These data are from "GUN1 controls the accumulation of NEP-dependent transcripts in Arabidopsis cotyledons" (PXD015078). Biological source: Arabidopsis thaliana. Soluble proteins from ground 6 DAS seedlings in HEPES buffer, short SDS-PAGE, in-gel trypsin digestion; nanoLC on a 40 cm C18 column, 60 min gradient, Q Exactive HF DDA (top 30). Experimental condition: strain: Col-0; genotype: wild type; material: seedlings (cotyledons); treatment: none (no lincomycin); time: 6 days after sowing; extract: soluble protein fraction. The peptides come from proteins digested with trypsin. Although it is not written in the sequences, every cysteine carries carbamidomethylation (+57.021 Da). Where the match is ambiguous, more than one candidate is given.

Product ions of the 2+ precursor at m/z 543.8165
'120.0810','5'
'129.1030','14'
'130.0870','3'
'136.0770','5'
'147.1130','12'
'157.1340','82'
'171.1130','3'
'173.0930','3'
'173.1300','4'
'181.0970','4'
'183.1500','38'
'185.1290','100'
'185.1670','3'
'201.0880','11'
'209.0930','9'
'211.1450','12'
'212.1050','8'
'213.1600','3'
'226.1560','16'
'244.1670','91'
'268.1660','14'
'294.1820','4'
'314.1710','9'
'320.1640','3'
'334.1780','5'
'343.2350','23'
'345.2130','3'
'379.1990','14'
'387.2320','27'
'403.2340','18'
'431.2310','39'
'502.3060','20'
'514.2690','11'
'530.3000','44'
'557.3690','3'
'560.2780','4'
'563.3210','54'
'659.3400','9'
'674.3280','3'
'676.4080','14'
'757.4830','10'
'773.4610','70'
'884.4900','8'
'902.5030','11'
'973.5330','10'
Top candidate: LAEPIGYVPK
P(correct): 99%
Mods: none; Mass error: +5.8 ppm; Bond coverage: 8 of 9; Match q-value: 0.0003; Precursor neutral mass: 1085.618 Da; Stretches of unproven order: G6-Y7
Peak annotations:
'120.0810','5' "unknown"
'129.1030','14' "y1-H2O"
'130.0870','3' "y1-NH3"
'136.0770','5' "immonium Y"
'147.1130','12' "y1"
'157.1340','82' "a2"
'171.1130','3' "internal IG"
'173.0930','3' "internal AE-CO"
'173.1300','4' "unknown"
'181.0970','4' "unknown"
'183.1500','38' "internal PI-CO"
'185.1290','100' "b2"
'185.1670','3' "unknown"
'201.0880','11' "internal AE"
'209.0930','9' "unknown"
'211.1450','12' "internal PI"
'212.1050','8' "unknown"
'213.1600','3' "unknown"
'226.1560','16' "y2-H2O"
'244.1670','91' "y2"
'268.1660','14' "internal PIG"
'294.1820','4' "unknown"
'314.1710','9' "b3"
'320.1640','3' "internal GYV"
'334.1780','5' "internal IGY"
'343.2350','23' "y3"
'345.2130','3' "unknown"
'379.1990','14' "unknown"
'387.2320','27' "y7 2+"
'403.2340','18' "unknown"
'431.2310','39' "internal PIGY"
'502.3060','20' "unknown"
'514.2690','11' "unknown"
'530.3000','44' "internal PIGYV"
'557.3690','3' "unknown"
'560.2780','4' "unknown"
'563.3210','54' "y5"
'659.3400','9' "unknown"
'674.3280','3' "unknown"
'676.4080','14' "y6"
'757.4830','10' "unknown"
'773.4610','70' "y7"
'884.4900','8' "y8-H2O"
'902.5030','11' "y8"
'973.5330','10' "y9"